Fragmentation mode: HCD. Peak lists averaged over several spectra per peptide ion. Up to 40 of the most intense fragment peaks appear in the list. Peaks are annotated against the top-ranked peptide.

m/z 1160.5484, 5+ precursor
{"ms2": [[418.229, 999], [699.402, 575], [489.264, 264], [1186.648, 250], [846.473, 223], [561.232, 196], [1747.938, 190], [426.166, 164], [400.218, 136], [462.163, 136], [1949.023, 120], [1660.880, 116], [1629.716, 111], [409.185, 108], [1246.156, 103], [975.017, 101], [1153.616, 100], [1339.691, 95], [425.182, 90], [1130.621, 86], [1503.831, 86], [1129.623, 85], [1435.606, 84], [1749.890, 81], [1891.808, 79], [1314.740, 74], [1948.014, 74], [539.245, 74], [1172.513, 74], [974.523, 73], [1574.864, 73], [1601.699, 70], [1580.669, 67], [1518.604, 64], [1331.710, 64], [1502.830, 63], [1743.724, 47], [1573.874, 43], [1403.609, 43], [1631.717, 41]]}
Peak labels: 400.22 (y4-H2O), 409.19 (int FNF), 418.23 (y4), 425.18 (int NFY), 426.17 (int YFD), 462.16 (int TNMD), 489.26 (y5), 561.23 (b5), 699.40 (y7), 846.47 (y8), 974.52 (y20 2+), 975.02 (y20 2+ isotope), 1129.62 (y11), 1130.62 (y11 isotope), 1153.62 (y24 2+), 1186.65 (y12), 1246.16 (y26 2+), 1314.74 (y13), 1502.83 (y15), 1503.83 (y15 isotope), 1573.87 (y16), 1574.86 (y16 isotope), 1660.88 (y17), 1747.94 (y18), 1948.01 (y20), 1949.02 (y20 isotope)
Putative peptide: VTNMDPADTATYYC[Carbamidomethyl]ARDMIFNFYFDVWGQGTTVTVSSASTKGPSVFPLAPSSK (probable)
Modifications: carbamidomethylation on C14
Theoretical neutral mass: 5797.7055 Da
Intensity explained: 82%
Cleavages seen: 15 of 52
Residues whose order the peaks leave open: V1-D5, P6-W27, G28-Q29, G30-V33, T34-V35, S39-T40, P43-V45, P47-L48, P50-K53